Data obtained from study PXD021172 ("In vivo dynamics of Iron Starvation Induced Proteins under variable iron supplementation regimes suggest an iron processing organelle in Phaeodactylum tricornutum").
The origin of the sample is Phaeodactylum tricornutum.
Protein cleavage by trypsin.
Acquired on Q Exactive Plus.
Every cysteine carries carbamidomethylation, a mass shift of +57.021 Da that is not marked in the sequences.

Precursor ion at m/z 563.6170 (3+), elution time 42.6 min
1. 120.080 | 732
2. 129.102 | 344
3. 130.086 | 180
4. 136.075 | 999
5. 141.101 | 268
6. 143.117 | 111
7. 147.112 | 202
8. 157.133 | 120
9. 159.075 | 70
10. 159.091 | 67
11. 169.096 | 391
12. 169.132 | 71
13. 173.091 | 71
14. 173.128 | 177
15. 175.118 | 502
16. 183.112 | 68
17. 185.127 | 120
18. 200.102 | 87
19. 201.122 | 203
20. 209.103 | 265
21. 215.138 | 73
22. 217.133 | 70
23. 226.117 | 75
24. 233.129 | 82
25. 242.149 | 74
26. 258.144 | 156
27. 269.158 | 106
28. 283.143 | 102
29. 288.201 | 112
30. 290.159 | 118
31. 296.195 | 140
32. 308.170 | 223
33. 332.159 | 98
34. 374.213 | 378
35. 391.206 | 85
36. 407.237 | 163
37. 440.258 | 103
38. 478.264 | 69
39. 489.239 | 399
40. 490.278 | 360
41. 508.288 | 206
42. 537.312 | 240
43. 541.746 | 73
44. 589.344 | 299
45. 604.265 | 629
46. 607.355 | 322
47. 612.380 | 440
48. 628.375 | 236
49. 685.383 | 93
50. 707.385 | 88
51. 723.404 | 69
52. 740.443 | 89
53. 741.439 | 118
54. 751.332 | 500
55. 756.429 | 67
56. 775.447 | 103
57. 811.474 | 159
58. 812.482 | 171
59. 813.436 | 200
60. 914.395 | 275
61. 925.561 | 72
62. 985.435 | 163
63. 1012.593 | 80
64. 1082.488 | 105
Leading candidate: HAVVTVPAYFN(+0.98)DAQR, 99%
Mods: deamidation on N11 | Calculated monoisotopic mass: 1687.8318 Da | Precursor mass error: -1.6 ppm | Bond coverage: 12 of 14 | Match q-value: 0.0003 | Measured neutral mass: 1687.829 Da | Residues whose order the peaks leave open: H1-A2, A13-Q14
Assignments: immonium F = 120.08, immonium Y = 136.08, int(PA-CO) = 141.10, int(PA) = 169.10, int(VT-CO) = 173.13, y1 = 175.12, int(VT-H2O) = 183.11, int(AQ) = 200.10, int(VT) = 201.12, b2 = 209.10, b3-H2O = 290.16, b3 = 308.17, int(PAY) = 332.16, y3 = 374.21, b4 = 407.24, y4 = 489.24, b5-H2O = 490.28, b5 = 508.29, y9++ = 541.75, b6-H2O = 589.34, y5 = 604.27, b6 = 607.36, y6 = 751.33, b8 = 775.45, y7 = 914.40, y8 = 985.44, y9 = 1082.49